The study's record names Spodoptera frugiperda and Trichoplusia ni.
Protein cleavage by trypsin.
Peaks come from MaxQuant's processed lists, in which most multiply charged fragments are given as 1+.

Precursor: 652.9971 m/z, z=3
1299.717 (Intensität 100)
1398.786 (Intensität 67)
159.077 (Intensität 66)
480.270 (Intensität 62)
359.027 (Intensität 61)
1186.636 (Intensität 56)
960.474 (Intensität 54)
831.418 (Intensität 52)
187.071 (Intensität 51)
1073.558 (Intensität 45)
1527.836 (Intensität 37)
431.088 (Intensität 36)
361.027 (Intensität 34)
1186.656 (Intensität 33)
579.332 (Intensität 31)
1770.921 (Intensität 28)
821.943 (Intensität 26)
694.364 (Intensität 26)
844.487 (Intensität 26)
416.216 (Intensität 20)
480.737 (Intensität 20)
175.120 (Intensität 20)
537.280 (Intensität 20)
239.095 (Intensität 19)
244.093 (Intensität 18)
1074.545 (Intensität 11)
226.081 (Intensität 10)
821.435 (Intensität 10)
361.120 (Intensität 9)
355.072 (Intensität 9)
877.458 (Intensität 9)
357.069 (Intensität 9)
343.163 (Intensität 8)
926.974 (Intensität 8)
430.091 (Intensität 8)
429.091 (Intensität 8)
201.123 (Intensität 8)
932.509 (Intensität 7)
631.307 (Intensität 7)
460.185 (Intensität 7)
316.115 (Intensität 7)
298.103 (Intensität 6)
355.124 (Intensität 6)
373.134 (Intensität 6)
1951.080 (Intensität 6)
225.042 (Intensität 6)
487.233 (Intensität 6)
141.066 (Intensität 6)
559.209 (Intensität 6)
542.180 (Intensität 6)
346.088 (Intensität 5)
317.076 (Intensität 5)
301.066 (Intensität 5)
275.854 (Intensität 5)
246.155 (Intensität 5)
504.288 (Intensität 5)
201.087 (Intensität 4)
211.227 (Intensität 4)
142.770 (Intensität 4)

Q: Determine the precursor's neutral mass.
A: 1955.969 Da, found by subtracting 1.00728 from the m/z and multiplying the difference by 3.

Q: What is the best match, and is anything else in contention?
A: DAENEVILLEHDVPHAR
Confidence: high
Competing matches: none

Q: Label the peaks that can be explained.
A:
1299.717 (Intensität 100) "y11+"
1398.786 (Intensität 67) "y12+"
159.077 (Intensität 66) "a2+"
480.270 (Intensität 62) "y4+"
359.027 (Intensität 61) "unassigned"
1186.636 (Intensität 56) "y10+"
960.474 (Intensität 54) "y8+"
831.418 (Intensität 52) "y7+"
187.071 (Intensität 51) "b2+"
1073.558 (Intensität 45) "y9+"
1527.836 (Intensität 37) "y13+"
431.088 (Intensität 36) "unassigned"
361.027 (Intensität 34) "unassigned"
1186.656 (Intensität 33) "unassigned"
579.332 (Intensität 31) "y5+"
1770.921 (Intensität 28) "y15+"
821.943 (Intensität 26) "unassigned"
694.364 (Intensität 26) "y6+"
844.487 (Intensität 26) "unassigned"
416.216 (Intensität 20) "y7++"
480.737 (Intensität 20) "y8++"
175.120 (Intensität 20) "y1+"
537.280 (Intensität 20) "y9++"
239.095 (Intensität 19) "unassigned"
244.093 (Intensität 18) "int EN"
1074.545 (Intensität 11) "unassigned"
226.081 (Intensität 10) "int EN-H2O"
821.435 (Intensität 10) "y14++"
361.120 (Intensität 9) "unassigned"
355.072 (Intensität 9) "unassigned"
877.458 (Intensität 9) "y15-NH3++"
357.069 (Intensität 9) "unassigned"
343.163 (Intensität 8) "int NEV"
926.974 (Intensität 8) "unassigned"
430.091 (Intensität 8) "unassigned"
429.091 (Intensität 8) "unassigned"
201.123 (Intensität 8) "unassigned"
932.509 (Intensität 7) "unassigned"
631.307 (Intensität 7) "unassigned"
460.185 (Intensität 7) "unassigned"
316.115 (Intensität 7) "b3+"
298.103 (Intensität 6) "b3-H2O+"
355.124 (Intensität 6) "int ENE-H2O"
373.134 (Intensität 6) "int ENE"
1951.080 (Intensität 6) "unassigned"
225.042 (Intensität 6) "unassigned"
487.233 (Intensität 6) "unassigned"
141.066 (Intensität 6) "unassigned"
559.209 (Intensität 6) "b5+"
542.180 (Intensität 6) "b5-NH3+"
346.088 (Intensität 5) "unassigned"
317.076 (Intensität 5) "unassigned"
301.066 (Intensität 5) "unassigned"
275.854 (Intensität 5) "unassigned"
246.155 (Intensität 5) "y2+"
504.288 (Intensität 5) "unassigned"
201.087 (Intensität 4) "int AE"
211.227 (Intensität 4) "unassigned"
142.770 (Intensität 4) "unassigned"

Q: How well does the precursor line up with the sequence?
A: With a calculated m/z of 652.9973, the error comes to -0.3 ppm.

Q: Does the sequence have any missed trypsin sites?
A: No.

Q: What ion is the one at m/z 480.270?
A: At m/z 480.270 the ion is y4+, which denotes the last 4 residues (PHAR), charge 1+.